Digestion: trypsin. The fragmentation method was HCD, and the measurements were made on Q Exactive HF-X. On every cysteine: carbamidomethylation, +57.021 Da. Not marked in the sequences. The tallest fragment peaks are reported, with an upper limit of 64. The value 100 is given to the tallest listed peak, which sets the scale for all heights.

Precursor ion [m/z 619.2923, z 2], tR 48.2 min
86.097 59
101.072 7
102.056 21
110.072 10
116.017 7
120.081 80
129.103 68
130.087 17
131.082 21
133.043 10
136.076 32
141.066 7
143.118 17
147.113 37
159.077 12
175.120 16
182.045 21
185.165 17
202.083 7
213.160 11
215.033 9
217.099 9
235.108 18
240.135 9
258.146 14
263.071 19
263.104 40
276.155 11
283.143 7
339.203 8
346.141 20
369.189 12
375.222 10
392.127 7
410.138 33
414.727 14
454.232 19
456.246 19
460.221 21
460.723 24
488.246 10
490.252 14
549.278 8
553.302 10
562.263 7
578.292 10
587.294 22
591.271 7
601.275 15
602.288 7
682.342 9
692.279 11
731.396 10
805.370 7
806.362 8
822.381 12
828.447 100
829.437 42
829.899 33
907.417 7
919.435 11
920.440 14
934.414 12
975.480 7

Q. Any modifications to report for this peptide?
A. Yes, the following: oxidation on M3.

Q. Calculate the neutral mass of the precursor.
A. The neutral mass is 1236.570 Da, from (m/z − 1.00728) × 2.

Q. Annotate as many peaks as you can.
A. 147.113 y1 +K | 276.155 y2 +E | 375.222 y3 +V | 490.252 y4 +D | 731.396 y6 +LQ | 828.447 y7 +P | 414.727 y7^2 | 975.480 y8 +M(+15.99) | 488.246 y8^2 | 263.104 b2 +FD | 410.138 b3 +M(+15.99) | 129.103 y1-H2O | 130.087 y1-NH3 | 258.146 y2-H2O | 456.246 y8-CH4SO^2 | 346.141 b3-CH4SO | 392.127 b3-H2O | 235.108 a2 | 587.294 precursor-CH4SO^2 | 263.071 int. DM(+15.99) | 339.203 int. PLQ | 454.232 int. PLQD | 553.302 int. PLQDV | 682.342 int. PLQDVE | 86.097 L/I immonium | 101.072 Q immonium | 102.056 E immonium | 120.081 F immonium

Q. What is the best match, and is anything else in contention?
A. FDM(+15.99)PLQDVEK (confidence 99%)

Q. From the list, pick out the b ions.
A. b2 and b3.

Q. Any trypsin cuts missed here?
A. Zero missed sites.

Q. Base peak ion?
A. m/z 828.447 is labelled y7, which refers to the last 7 residues (PLQDVEK), charge 1+.